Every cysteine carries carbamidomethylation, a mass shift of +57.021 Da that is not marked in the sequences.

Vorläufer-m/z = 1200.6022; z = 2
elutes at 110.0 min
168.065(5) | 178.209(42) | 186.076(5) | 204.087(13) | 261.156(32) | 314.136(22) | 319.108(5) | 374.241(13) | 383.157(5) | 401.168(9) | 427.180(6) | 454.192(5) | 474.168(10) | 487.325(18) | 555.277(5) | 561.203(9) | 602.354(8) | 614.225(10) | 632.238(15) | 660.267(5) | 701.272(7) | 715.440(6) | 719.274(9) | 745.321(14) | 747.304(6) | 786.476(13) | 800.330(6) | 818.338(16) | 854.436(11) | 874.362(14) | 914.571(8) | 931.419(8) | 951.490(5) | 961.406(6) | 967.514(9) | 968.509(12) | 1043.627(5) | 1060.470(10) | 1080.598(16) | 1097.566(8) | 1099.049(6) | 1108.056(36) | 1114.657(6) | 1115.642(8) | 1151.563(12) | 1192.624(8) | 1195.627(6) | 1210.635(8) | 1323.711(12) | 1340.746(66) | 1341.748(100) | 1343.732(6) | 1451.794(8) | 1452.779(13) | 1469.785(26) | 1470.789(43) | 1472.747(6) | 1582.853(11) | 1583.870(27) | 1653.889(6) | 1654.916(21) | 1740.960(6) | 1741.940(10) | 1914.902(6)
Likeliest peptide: VSPTDCSAIEPEAEKALDLINK
Estimated confidence: 99%
Close rivals: none found
Mods: only the fixed ones | Matched intensity: 60% | Bond coverage: 14 of 21 | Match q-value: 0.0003 | Order taken from the database: V1-C6, P11-E12, N21-K22
Matched peaks:
261.156,y2
314.136,internal PTD
319.108,internal CSA
374.241,y3
401.168,internal SPTD
474.168,internal PTDC
487.325,y4
555.277,internal PEAEK
561.203,internal PTDCS
602.354,y5
632.238,internal PTDCSA
660.267,b6
715.440,y6
747.304,b7
786.476,y7
800.330,b8-H2O
818.338,b8
914.571,y8
931.419,b9
1043.627,y9
1060.470,b10
1099.049,y20-NH3++
1114.657,y10
1323.711,y12-NH3
1340.746,y12
1341.748,y12 isotope
1451.794,y13-H2O
1452.779,y13-NH3
1469.785,y13
1470.789,y13 isotope
1582.853,y14
1653.889,y15
1740.960,y16

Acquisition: Organism(s): Macaca mulatta. Aged female rhesus monkeys received a cortical injury to the hand area of primary motor cortex and were given intravenous vehicle (PBS) or mesenchymal stromal cell-derived extracellular vesicles; brain tissue, CSF and plasma proteomes were profiled over time. These runs are depleted plasma collected 14 days after injury, before the second infusion, from six monkeys. High Select depletion of abundant plasma proteins, detergent-cocktail extraction, precipitation and on-pellet trypsin digestion (SEPOD); nano-LC on 65 cm CSH C18 column, 180 min gradient, Orbitrap Fusion Lumos DDA, 240k MS1, HCD MS2 in Orbitrap. Recorded for this sample: material: depleted plasma; health: cortical injury of primary motor cortex; time: 14 days after injury (before second infusion). Protein digestion was performed with trypsin. Instrument used: Orbitrap Fusion Lumos. Fragmentation used: HCD.